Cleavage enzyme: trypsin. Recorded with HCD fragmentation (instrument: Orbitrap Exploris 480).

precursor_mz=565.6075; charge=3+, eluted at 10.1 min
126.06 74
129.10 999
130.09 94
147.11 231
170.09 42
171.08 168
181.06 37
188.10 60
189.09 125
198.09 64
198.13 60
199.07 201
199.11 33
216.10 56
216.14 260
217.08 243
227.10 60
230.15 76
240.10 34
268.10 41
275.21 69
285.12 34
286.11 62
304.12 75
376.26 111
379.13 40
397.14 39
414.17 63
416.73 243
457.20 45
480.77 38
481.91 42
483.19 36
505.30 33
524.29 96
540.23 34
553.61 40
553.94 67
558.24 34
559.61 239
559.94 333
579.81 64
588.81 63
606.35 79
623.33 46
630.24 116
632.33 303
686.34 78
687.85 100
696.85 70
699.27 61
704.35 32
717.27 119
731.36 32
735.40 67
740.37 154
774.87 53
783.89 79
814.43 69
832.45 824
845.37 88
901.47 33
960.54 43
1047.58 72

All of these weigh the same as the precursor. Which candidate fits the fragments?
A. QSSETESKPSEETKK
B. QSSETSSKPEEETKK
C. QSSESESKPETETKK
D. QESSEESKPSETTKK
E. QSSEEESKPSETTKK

Answer C: QSSESESKPETETKK.

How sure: almost certain
Fragment matches: 129.10 is y1-H2O, 832.45 is y7, 559.94 is parent-NH3+++, 632.33 is y11++, 216.14 is int. SK, 217.08 is int. SE, 416.73 is y7++, 559.61 is parent-H2O+++, 147.11 is y1, 199.07 is b2-NH3, 740.37 is y13++, 189.09 is int. SE-CO, 717.27 is b7-H2O, 630.24 is b6-H2O, 376.26 is y3, 687.85 is y12-H2O++, 524.29 is y9++, 130.09 is y1-NH3, 845.37 is b8-H2O, 606.35 is y5, 783.89 is y14++, 686.34 is int. PETETK, 230.15 is int. TK, 304.12 is int. SSE, 1047.58 is y9, 696.85 is y12++, 275.21 is y2, 814.43 is y7-H2O, 735.40 is y6, 198.09 is b2-H2O, 579.81 is y10-H2O++, 588.81 is y10++, 414.17 is b4-H2O, 286.11 is b3-NH3, 188.10 is a2, 227.10 is int. PE, 198.13 is int. SK-H2O, 216.10 is b2, 623.33 is y11-H2O++, 457.20 is int. PETE, 960.54 is y8, 480.77 is y8++, 285.12 is b3-H2O, 558.24 is int. PETET, 505.30 is y4, 199.11 is int. PE-CO, 731.36 is y13-H2O++